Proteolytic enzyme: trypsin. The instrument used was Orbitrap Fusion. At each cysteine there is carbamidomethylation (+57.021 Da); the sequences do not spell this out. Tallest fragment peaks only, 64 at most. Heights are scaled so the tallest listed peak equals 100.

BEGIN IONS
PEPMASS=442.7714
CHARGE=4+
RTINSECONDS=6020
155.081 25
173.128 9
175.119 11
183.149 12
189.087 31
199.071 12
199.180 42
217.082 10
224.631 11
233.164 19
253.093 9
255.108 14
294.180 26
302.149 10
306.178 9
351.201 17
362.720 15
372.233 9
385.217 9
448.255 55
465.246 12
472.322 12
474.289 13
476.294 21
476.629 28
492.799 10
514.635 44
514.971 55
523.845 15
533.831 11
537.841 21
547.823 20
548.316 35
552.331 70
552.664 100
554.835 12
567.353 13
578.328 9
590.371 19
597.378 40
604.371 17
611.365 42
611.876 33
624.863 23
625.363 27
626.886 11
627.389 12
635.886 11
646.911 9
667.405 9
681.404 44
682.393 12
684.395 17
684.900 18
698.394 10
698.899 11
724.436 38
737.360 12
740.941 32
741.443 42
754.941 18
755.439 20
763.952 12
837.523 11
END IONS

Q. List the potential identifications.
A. LIDRPIRPLFVPGFK (0.99)

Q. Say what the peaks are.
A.
552.664,y14+++ 13C
552.331,y14+++
448.255,y4
514.971,y13+++ 13C
514.635,y13+++
199.180,a2
476.629,y12+++ 13C
294.180,y2
476.294,y12+++
537.841,b9++
351.201,y3
635.886,y11++
224.631,y4++
302.149,PGF internal
385.217,IDR internal
578.328,b5-NH3